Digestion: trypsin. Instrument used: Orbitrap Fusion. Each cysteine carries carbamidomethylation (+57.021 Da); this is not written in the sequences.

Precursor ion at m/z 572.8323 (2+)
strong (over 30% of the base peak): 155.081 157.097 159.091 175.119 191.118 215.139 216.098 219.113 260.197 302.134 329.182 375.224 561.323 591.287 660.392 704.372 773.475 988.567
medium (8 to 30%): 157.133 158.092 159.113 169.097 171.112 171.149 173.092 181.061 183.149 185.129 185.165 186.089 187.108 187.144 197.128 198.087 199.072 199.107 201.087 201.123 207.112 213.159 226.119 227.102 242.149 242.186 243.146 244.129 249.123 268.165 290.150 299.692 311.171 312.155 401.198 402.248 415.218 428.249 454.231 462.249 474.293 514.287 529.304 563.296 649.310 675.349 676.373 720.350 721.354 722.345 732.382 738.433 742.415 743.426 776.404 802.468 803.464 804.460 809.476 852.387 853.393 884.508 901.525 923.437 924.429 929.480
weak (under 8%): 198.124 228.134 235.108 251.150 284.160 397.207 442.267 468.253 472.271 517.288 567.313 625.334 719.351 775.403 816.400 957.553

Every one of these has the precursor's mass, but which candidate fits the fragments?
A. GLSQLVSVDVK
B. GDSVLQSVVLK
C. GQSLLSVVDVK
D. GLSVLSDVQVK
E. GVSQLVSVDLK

GVSQLVSVDLK, listed as E. A count of matched b and y ions gives 1 for A, 1 for B, 1 for C, 1 for D and 9 for E.

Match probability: 0.99
Assigned peaks: 260.197 is y2, 375.224 is y3, 474.293 is y4, 561.323 is y5, 660.392 is y6, 773.475 is y7, 988.567 is y9, 157.097 is b2, 244.129 is b3, 242.186 is y2-H2O, 884.508 is y8-NH3, 442.267 is y8-H2O²⁺, 226.119 is b3-H2O, 567.313 is b6-NH3, 302.134 is internal-SVD, 311.171 is internal-SQL-H2O, 329.182 is internal-SQL, 415.218 is internal-SVDL, 428.249 is internal-VSQL